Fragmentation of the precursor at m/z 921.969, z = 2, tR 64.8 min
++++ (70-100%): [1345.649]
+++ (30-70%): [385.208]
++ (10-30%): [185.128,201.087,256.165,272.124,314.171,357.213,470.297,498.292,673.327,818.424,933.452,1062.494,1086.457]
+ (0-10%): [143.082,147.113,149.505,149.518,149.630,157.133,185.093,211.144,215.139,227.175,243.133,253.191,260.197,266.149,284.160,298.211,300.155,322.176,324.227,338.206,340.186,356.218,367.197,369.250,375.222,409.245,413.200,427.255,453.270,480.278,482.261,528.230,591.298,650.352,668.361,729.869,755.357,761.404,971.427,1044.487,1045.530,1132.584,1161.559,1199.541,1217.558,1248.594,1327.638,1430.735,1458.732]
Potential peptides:
1. LAAEIPSVEN(+0.98)GGISEDLK (confidence 99%)
Mods: deamidation on N10
Elemental formula: C79H131N19O31
Calculated mass: 1841.9258 Da
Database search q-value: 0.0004
Peak labels: 1345.649 [y_13], 385.208 [b_4], 818.424 [y_8], 673.327 [y_13++], 933.452 [y_9], 272.124 [int AAE], 256.165 [b_3], 201.087 [int AE], 357.213 [y_3-H2O], 470.297 [a_5], 1062.494 [y_10], 185.128 [b_2], 314.171 [int AEI], 498.292 [b_5], 1327.638 [y_13-H2O], 1248.594 [y_12], 1458.732 [y_14], 591.298 [y_5], 729.869 [y_14++], 413.200 [int PSVE], 1161.559 [y_11], 367.197 [b_4-H2O], 260.197 [y_2], 1044.487 [y_10-H2O], 157.133 [a_2], 143.082 [int AA], 340.186 [int EIP], 528.230 [int PSVEN(+0.98)], 761.404 [y_7], 243.133 [int EI], 322.176 [int EIP-H2O], 147.113 [y_1], 215.139 [int EI-CO], 185.093 [int PS], 266.149 [int PSV-H2O], 375.222 [y_3], 480.278 [b_5-H2O], 284.160 [int PSV], 211.144 [int IP]

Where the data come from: Sample from Paracoccus denitrificans SD1. Conditions of this sample: material: cells. Protease for the digest: trypsin. The peptide ions were fragmented by HCD; the mass spectrometer was Orbitrap Exploris 480.